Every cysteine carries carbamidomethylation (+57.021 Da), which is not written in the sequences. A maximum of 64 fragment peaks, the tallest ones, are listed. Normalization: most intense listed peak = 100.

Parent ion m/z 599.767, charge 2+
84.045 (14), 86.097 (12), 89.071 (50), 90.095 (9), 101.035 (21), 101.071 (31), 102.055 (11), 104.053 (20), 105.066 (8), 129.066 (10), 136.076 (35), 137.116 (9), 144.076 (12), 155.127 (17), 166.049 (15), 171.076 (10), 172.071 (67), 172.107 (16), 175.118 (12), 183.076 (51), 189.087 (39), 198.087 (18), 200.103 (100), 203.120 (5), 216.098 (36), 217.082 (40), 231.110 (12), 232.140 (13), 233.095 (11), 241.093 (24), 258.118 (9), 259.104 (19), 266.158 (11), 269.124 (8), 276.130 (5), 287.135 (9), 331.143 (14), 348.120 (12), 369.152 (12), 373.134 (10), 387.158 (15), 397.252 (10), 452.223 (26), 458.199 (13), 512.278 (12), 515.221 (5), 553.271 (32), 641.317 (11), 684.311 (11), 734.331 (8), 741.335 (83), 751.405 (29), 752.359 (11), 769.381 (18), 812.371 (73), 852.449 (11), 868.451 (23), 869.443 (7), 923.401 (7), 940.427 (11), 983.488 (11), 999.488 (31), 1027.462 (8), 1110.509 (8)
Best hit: (carb)-GASQAGMTGYGR 99%
Modified residues: carbamylation on the N-terminus; Share of listed intensity explained: 60%; Source protein: Transgelin (TAGLN, Q01995); Species: Homo sapiens; Measured neutral mass: 1197.519 Da; Residues whose order the peaks leave open: G9-Y10
Assigned peaks:
- 84.045: immonium Q-NH3
- 101.035: b1+
- 101.071: immonium Q
- 104.053: immonium M
- 129.066: internal AG
- 136.076: immonium Y
- 144.076: a2+
- 172.071: b2+
- 172.107: internal QA-CO
- 175.118: y1+
- 198.087: internal SQ-H2O
- 200.103: internal QA
- 216.098: internal SQ
- 231.110: a3+
- 232.140: y2+
- 233.095: internal MT
- 241.093: b3-H2O+
- 259.104: b3+
- 269.124: internal ASQ-H2O
- 287.135: internal ASQ
- 369.152: b4-H2O+
- 387.158: b4+
- 452.223: y4+
- 458.199: b5+
- 515.221: b6+
- 553.271: y5+
- 684.311: y6+
- 741.335: y7+
- 812.371: y8+
- 923.401: y9-NH3+
- 940.427: y9+
- 1027.462: y10+

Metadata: The analysed material came from Homo sapiens. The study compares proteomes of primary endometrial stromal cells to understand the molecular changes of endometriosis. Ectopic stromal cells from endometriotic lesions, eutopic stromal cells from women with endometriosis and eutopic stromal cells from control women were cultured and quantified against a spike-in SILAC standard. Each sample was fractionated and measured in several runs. Peptides were produced with trypsin as the protease. Fragmentation = HCD.